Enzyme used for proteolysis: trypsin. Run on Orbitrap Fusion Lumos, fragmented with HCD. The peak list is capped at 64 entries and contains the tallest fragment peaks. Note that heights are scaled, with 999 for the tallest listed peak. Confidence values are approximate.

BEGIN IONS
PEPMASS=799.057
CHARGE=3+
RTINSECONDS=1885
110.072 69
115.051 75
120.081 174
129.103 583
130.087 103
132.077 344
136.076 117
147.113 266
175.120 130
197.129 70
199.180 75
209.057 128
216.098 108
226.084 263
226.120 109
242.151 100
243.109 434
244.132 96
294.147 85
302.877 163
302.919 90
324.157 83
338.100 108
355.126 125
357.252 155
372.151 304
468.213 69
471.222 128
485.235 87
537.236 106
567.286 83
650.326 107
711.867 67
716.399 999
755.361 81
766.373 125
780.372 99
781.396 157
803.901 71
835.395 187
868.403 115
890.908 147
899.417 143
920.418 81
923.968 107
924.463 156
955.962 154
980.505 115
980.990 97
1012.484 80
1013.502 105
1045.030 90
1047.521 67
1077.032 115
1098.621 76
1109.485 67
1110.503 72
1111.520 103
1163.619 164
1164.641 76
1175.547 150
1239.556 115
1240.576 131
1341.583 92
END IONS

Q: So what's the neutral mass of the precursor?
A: 2394.149 Da. Working: subtract the proton mass 1.00728 from the m/z, then multiply by 3.

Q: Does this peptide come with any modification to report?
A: Yes (oxidation on M19).

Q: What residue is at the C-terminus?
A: K, lysine.

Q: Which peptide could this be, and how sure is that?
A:
#1 NQELLQSQLTEKDSMIENM[Oxidation]K | 0.99

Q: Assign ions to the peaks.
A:
ion	m/z
y1-H2O	129.103
y1-NH3	130.087
y1	147.113
b2-NH3	226.084
b2	243.109
y2	294.147
b3-NH3	355.126
b3	372.151
b4-NH3	468.213
b4	485.235
y4	537.236
y5	650.326
y14(2+)	835.395
y7	868.403
y15-NH3(2+)	890.908
y15(2+)	899.417
y16-CH4SO(2+)	923.968
y16-CH4SO(2+) iso1	924.463
y16(2+)	955.962
y18-CH4SO(2+)	1045.030
y9-CH4SO	1047.521
y18(2+)	1077.032
y9	1111.520
y10	1240.576
y11	1341.583

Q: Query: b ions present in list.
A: b2, b3 and b4.